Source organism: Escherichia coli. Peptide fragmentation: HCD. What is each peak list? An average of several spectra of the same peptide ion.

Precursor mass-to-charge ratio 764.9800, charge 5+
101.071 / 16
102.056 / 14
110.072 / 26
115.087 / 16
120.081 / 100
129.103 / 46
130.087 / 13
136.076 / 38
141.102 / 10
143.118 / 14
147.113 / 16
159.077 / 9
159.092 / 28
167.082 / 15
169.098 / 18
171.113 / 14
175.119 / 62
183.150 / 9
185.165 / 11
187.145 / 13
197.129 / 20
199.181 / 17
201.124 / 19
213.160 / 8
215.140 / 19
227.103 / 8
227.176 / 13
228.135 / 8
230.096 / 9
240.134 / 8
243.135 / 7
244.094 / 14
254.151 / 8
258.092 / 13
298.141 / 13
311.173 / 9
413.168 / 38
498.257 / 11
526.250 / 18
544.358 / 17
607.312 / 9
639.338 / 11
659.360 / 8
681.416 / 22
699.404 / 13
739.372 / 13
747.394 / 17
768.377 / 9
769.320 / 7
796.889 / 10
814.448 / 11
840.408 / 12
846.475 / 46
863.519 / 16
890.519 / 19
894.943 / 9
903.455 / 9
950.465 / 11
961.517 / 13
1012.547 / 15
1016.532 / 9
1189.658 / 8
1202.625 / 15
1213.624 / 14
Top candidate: KLAEVTGFPC[Carbamidomethyl]VPAEDLIEATSDC[Carbamidomethyl]GAYVM[Oxidation]VHGALKR
Est. probability: 0.90
Alternatives: -
Molecular formula: C166H266N44O53S3
Bond coverage: 11 of 34
Assignments:
120.081  imm F
175.119  y1
846.475  b8
413.168  int(PAED)
136.076  imm Y
110.072  imm H
681.416  y6
526.250  int(PAEDL)
544.358  y5
863.519  y8-64
1202.625  b11
102.056  imm E
699.404  b7
739.372  y13(2+)
298.141  int(PAE)
840.408  y15(2+)
639.338  int(PAEDLI)
796.889  y14(2+)
1189.658  y10
659.360  y12(2+)